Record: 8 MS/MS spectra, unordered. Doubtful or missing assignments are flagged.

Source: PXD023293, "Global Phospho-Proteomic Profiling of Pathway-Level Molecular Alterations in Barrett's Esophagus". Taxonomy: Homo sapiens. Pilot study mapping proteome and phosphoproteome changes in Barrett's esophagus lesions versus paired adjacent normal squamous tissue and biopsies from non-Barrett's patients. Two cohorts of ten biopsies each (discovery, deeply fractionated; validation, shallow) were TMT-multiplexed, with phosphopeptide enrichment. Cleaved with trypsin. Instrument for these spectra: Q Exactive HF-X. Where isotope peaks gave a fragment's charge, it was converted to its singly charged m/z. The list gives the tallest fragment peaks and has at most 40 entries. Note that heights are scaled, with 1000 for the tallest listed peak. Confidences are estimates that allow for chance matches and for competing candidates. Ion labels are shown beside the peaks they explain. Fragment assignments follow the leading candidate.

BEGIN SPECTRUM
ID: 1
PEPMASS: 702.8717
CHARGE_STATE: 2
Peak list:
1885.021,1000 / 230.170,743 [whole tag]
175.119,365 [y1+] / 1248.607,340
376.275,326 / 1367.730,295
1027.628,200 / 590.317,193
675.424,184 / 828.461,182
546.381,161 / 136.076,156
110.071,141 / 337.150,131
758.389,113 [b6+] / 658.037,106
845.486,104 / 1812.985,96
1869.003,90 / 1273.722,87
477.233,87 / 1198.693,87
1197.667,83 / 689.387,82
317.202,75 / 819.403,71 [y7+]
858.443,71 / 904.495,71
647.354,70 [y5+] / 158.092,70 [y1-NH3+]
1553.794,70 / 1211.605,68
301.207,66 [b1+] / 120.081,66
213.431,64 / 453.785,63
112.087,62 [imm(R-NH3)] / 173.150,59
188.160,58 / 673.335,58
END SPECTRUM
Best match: [TMT6plex]-AVADGDLEMVR
Match probability: 0.90
Competing matches: none found

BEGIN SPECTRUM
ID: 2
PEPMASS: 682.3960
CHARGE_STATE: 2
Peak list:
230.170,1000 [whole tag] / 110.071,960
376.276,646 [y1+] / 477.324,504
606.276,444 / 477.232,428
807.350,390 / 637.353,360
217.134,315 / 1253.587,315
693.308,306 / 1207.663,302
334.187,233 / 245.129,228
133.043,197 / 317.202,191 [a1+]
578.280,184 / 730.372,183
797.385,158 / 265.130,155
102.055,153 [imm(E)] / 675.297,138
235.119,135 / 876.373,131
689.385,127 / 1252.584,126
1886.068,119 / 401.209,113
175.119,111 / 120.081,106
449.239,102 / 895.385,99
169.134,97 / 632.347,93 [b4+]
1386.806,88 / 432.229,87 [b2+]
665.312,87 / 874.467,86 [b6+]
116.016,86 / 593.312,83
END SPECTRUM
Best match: [TMT6plex]-DSISIENK[TMT6plex]
Match probability: 0.90
Competing matches: none found

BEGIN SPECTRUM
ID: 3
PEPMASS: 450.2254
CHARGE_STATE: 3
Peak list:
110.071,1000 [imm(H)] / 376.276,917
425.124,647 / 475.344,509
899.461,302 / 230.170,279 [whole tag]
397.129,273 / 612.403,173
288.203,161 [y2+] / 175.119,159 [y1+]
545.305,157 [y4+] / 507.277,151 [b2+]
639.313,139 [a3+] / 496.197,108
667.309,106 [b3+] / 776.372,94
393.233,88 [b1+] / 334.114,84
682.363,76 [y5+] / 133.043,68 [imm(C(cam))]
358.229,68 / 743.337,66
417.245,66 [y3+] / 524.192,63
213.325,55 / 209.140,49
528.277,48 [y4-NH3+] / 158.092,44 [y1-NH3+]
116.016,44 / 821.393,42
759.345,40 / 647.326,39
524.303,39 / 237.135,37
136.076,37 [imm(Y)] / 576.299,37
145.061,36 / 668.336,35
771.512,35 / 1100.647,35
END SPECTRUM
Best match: [TMT6plex]-YNC[Carbamidomethyl]HQEIR
Match probability: 0.99
Competing matches: none found

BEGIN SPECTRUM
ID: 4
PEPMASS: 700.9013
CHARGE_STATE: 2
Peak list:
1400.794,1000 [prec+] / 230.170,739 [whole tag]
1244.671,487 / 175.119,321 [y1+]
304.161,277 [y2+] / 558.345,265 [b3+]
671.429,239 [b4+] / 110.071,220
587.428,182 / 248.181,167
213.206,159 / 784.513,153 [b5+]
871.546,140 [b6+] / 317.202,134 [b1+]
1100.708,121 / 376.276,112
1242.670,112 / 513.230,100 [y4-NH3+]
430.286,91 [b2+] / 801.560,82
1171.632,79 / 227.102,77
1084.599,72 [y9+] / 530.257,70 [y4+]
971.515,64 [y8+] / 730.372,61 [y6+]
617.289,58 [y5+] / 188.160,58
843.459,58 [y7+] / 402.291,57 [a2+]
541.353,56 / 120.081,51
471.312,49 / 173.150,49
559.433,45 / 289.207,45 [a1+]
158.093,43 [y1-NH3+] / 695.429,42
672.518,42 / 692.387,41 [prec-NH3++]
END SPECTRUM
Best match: [TMT6plex]-SLQLLSPEER
Match probability: 0.99
Competing matches: none found

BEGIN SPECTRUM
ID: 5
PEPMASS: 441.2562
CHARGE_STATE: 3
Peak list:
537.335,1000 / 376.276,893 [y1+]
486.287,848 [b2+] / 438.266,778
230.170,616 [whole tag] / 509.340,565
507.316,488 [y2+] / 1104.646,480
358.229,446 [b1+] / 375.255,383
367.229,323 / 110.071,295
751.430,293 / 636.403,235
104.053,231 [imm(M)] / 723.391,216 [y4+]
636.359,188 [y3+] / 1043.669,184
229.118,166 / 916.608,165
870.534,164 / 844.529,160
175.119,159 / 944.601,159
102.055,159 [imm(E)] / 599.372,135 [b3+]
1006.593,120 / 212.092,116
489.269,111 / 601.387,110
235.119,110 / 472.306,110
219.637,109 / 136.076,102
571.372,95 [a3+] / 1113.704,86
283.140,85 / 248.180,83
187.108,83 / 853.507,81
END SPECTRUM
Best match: [TMT6plex]-QQLSEMK[TMT6plex]
Match probability: 0.99
Competing matches: none found

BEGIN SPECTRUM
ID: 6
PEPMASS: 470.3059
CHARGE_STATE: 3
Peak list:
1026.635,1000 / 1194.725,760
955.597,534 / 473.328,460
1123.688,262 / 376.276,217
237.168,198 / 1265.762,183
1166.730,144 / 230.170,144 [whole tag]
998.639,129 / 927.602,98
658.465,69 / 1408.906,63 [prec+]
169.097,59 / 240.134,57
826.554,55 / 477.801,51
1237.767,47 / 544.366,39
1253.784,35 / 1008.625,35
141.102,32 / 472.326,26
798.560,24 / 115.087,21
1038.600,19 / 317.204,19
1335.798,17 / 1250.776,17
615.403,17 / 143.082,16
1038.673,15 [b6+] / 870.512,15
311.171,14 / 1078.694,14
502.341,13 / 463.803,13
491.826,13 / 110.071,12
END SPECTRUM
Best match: [TMT6plex]-VK[TMT6plex]APPSVPR
Match probability: 0.60
Competing matches: none found

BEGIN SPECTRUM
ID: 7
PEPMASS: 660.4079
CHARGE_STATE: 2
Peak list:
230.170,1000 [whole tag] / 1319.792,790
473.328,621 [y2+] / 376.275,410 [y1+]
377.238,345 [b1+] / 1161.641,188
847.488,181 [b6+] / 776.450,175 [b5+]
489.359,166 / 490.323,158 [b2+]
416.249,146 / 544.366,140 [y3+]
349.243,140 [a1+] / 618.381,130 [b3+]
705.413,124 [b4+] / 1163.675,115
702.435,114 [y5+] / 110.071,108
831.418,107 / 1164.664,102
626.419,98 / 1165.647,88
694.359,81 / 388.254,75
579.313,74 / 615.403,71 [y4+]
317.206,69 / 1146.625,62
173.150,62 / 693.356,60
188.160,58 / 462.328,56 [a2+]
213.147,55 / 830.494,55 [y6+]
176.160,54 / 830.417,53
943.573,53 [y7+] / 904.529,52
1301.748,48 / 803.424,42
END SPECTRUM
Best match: [TMT6plex]-FIQSAAPK[TMT6plex]
Match probability: 0.99
Competing matches: none found

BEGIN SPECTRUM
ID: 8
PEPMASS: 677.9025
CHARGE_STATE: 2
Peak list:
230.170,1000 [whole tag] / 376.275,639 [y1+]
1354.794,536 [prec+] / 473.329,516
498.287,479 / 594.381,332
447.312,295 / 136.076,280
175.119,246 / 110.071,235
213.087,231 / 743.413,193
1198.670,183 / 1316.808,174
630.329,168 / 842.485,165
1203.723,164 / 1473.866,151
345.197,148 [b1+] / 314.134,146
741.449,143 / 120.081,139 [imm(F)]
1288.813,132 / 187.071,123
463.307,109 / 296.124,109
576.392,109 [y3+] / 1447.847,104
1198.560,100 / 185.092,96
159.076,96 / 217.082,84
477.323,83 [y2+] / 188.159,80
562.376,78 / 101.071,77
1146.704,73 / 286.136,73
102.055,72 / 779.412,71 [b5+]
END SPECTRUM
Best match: [TMT6plex]-DLSSFVTK[TMT6plex]
Match probability: 0.90
Competing matches: none found